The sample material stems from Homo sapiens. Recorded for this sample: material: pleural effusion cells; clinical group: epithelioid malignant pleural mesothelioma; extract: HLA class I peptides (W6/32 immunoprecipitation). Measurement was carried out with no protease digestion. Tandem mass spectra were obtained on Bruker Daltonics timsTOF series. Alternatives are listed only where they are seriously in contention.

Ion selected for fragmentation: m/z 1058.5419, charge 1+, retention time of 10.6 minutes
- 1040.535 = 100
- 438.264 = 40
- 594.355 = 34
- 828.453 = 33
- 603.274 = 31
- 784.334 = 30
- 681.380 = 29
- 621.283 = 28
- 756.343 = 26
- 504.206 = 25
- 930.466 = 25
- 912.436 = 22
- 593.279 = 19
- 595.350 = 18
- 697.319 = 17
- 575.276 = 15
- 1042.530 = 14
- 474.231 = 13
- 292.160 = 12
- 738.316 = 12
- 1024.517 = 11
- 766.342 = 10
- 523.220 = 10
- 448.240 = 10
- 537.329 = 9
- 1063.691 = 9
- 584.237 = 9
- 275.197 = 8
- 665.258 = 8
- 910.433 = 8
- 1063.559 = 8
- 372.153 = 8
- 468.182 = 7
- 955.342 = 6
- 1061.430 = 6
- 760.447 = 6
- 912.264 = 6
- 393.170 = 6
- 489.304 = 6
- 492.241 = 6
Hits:
#1 ETFSGVYKK | 99%
Chemical formula: C49H75N11O15
Monoisotopic mass: 1057.5444 Da
Backbone bonds with an ion: 7 of 8
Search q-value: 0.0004
Measured neutral mass: 1057.535 Da
Order not fixed by the main ion series: E1-T2
Annotated peaks: {"y2": 275.197, "internal YK": 292.160, "internal TFSG": 393.170, "y3": 438.264, "b5-H2O": 504.206, "y4": 537.329, "a6": 593.279, "y5": 594.355, "y5 isotope": 595.350, "b6-H2O": 603.274, "b6": 621.283, "y6": 681.380, "a7": 756.343, "b7-H2O": 766.342, "b7": 784.334, "y7": 828.453, "b8": 912.436, "parent-H2O": 1040.535}